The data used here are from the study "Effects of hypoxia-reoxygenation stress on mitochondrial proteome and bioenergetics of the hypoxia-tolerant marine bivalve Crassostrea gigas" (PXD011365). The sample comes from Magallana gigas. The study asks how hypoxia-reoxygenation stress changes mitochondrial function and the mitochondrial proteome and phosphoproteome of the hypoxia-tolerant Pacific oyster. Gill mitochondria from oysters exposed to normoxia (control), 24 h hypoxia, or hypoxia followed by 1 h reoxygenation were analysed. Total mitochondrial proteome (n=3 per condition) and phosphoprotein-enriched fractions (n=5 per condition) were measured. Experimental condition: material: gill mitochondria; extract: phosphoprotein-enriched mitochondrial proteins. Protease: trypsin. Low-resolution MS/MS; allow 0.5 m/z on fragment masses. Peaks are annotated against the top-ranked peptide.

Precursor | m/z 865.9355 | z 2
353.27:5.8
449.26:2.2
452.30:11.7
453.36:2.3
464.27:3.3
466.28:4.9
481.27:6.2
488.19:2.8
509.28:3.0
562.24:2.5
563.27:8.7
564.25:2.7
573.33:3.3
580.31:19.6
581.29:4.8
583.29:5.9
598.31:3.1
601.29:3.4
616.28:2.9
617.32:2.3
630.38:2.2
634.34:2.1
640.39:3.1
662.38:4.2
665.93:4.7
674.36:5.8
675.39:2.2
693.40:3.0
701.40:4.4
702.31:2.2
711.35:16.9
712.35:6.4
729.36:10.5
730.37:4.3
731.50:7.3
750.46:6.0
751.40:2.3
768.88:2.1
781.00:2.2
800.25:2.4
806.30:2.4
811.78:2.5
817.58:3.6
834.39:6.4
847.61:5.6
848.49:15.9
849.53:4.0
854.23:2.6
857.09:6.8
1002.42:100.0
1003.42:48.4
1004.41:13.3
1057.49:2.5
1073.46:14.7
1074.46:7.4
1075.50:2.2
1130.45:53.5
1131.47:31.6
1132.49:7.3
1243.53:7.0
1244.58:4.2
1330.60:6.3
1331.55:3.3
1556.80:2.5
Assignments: 617.32 (y(6)), 674.36 (y(7) +G), 834.39 (y(8) +C(cam)), 1002.42 (y(10) +PA), 1073.46 (y(11) +A), 1130.45 (y(12) +G), 1243.53 (y(13) +I), 1330.60 (y(14) +S), 665.93 (y(14)(2+)), 781.00 (y(16)(2+) +VM), 488.19 (b(5)), 601.29 (b(6) +I), 729.36 (b(8) +GA), 1057.49 (b(11) +PAC(cam)), 1556.80 (b(17)), 583.29 (b(6)-H2O), 640.39 (b(7)-H2O), 711.35 (b(8)-H2O), 573.33 (a(6)), 630.38 (a(7)), 701.40 (a(8)), 675.39 (y(7) 13C), 730.37 (b(8) 13C), 1003.42 (y(10) 13C), 1074.46 (y(11) 13C), 1131.47 (y(12) 13C), 1244.58 (y(13) 13C), 1331.55 (y(14) 13C)
First choice: LGVMSIGAPAC(cam)GSNAAVR (0.99)
Elemental formula: C71H123N23O23S2
Calculated mass: 1729.8604 Da
Explained intensity: 66%
Measured neutral mass: 1729.856 Da
Residues the ladder does not order: L1-G2, V3-M4, P9-A10, S13-V17